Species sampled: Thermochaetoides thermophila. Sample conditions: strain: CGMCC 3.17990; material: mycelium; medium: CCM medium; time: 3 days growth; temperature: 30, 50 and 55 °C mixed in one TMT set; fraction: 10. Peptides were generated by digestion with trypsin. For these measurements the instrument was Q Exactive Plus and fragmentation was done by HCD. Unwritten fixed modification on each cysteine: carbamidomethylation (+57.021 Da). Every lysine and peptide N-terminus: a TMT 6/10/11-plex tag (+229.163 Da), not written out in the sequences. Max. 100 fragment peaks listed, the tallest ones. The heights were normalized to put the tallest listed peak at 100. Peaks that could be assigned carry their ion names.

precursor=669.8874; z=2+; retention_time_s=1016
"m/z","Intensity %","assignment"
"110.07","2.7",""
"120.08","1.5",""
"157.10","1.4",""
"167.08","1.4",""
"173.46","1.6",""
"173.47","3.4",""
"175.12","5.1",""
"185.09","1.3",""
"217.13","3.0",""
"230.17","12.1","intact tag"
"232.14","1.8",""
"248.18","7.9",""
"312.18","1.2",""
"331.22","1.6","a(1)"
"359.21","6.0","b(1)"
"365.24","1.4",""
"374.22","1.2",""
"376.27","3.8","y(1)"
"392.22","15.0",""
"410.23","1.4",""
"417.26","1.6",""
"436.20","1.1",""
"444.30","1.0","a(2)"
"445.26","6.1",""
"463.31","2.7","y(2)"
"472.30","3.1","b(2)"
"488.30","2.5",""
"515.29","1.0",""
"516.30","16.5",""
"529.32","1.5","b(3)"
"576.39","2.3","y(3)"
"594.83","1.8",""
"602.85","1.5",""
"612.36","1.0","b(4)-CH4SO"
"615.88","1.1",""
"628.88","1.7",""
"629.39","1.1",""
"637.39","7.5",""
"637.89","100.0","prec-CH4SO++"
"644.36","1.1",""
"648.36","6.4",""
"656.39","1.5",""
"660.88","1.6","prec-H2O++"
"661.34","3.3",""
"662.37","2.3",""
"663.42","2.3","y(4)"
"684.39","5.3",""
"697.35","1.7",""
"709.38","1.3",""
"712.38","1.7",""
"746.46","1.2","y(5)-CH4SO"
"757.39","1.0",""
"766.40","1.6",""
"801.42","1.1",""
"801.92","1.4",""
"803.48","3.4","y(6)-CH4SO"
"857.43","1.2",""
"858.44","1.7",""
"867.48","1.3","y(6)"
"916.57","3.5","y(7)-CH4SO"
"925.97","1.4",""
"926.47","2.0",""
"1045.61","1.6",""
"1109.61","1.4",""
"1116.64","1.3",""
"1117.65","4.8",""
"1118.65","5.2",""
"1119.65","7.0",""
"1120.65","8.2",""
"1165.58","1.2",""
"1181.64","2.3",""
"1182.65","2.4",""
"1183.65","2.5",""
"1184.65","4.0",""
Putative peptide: ELGM[Oxidation]SLSK (prob. 90%)
Modifications: oxidation on M4 | Precursor mass error: -2.1 ppm | Matched intensity: 46% | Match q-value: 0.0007 | Source protein: Nucleolar protein 58 (CTHT_0006520, G0RYF6) | Protein's organism: Chaetomium thermophilum | Measured neutral mass: 1337.760 Da